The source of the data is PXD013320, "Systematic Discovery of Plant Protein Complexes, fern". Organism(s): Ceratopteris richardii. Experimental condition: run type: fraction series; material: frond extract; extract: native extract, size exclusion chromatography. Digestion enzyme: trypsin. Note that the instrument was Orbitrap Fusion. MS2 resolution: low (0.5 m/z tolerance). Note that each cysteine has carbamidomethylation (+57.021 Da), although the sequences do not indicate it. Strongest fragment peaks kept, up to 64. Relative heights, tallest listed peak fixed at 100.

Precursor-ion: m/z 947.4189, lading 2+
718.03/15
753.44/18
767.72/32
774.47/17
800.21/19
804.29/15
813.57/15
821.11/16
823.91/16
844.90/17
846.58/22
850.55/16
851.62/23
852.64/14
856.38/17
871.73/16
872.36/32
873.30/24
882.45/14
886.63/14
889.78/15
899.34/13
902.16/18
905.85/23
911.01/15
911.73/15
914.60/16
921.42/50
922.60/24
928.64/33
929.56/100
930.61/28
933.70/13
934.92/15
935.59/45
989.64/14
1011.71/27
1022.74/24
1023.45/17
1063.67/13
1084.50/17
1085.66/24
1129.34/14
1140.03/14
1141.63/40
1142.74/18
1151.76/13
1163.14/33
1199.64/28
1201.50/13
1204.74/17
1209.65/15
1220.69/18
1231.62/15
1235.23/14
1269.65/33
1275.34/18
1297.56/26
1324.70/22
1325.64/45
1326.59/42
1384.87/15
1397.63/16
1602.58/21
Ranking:
1) YQW[Dioxidation]DQGYFQQEIEK | tentative, 40%
Peak labels: y6 at 774.47; y7 at 921.42; y8 at 1084.50; y9 at 1141.63; y10 at 1269.65; y12 at 1602.58; b5 at 753.44; y7 isotope at 922.60; y9 isotope at 1142.74